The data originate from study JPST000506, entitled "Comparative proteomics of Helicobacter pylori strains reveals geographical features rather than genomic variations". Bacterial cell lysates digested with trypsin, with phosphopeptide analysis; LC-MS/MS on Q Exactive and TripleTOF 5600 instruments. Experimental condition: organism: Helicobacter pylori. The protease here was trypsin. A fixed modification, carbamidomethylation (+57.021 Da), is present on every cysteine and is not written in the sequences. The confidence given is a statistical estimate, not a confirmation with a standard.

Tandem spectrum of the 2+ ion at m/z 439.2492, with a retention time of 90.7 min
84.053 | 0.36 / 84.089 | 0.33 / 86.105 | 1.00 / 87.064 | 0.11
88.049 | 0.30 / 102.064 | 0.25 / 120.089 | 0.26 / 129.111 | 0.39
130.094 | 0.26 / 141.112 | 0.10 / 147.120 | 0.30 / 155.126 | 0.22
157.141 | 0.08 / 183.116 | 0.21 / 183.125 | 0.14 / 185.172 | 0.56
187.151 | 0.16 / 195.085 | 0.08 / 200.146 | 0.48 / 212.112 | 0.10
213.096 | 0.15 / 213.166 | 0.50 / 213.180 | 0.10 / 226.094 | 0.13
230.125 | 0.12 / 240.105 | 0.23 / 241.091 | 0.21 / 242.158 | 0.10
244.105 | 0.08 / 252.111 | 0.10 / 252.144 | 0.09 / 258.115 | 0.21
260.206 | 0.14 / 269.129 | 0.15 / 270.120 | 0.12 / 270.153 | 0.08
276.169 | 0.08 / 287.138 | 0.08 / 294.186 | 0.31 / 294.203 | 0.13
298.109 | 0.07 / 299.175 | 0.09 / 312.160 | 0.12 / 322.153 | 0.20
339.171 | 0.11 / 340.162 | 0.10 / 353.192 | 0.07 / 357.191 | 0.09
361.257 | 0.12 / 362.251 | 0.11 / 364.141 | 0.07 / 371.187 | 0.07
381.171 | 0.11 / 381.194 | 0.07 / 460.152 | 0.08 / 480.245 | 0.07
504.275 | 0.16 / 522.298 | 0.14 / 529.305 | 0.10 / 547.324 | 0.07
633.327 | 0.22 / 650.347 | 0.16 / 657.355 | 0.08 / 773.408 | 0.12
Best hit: NLQEVFK (highly likely)
Formula: C40H64N10O12
Monoisotopic mass: 876.4705 Da
Precursor error: +15.2 ppm
Matched intensity: 10%
Bonds covered: 3 of 6
Protein: Polyamine aminopropyltransferase (speE, O25503)
Residues whose order the peaks leave open: N1-L2, E4-V5, F6-K7
Peak assignments: 294.19 [y2 +FK], 522.30 [y4 +EV], 650.35 [y5 +Q], 276.17 [y2-18], 504.28 [y4-18], 633.33 [y5-17], 339.17 [b3-17]